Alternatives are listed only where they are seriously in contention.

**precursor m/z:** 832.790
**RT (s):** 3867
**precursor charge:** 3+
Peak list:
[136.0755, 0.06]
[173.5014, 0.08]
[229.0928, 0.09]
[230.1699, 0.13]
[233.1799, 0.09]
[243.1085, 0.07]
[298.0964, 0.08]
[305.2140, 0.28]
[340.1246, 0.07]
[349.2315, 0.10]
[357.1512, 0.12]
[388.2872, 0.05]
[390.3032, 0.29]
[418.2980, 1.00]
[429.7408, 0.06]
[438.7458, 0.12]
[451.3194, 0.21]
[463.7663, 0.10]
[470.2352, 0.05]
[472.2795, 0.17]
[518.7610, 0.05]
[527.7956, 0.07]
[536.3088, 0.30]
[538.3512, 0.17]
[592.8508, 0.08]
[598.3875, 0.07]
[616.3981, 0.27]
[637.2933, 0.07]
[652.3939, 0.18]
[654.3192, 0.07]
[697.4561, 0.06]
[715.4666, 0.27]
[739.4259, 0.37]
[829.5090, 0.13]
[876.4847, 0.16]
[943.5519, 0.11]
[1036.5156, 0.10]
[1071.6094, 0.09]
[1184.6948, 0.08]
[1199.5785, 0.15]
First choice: (tmtpro)-LPTVNNQLIYC(cam)HSNSK(tmtpro)
Conf.: confident, 99%
Formula: C97[13C]14H180N26[15N]4O32S; Explained intensity: 79%; Bond coverage: 14 of 15; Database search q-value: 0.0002; Source protein: Calpain-5 (Capn5, Q8R4C0); Protein positions: 140-155; Species: Rattus norvegicus; Order not shown by the fragments: P2-T3
Annotated peaks: 418.30 [b1], 739.43 [y4], 390.30 [a1], 305.21 [intact tag], 715.47 [b4], 616.40 [b3], 451.32 [y1], 652.39 [y3], 538.35 [y2], 876.48 [y5], 1199.58 [y7], 829.51 [b5], 438.75 [y5²⁺], 357.15 [int(NNQ)], 943.55 [b6], 1036.52 [y6], 1071.61 [b7], 229.09 [int(NN)], 1184.69 [b8], 298.10 [int(C(cam)H)], 243.11 [int(NQ)], 598.39 [b3-H2O], 654.32 [int(PTVNNQ)], 429.74 [y5-H2O²⁺], 697.46 [b4-H2O], 136.08 [imm(Y)], 518.76 [y6²⁺], 470.24 [int(NNQL)]

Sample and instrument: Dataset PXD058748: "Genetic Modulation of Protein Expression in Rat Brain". The analysed material came from Rattus norvegicus. Digestion protease: trypsin. Acquisition: HCD on Orbitrap Fusion.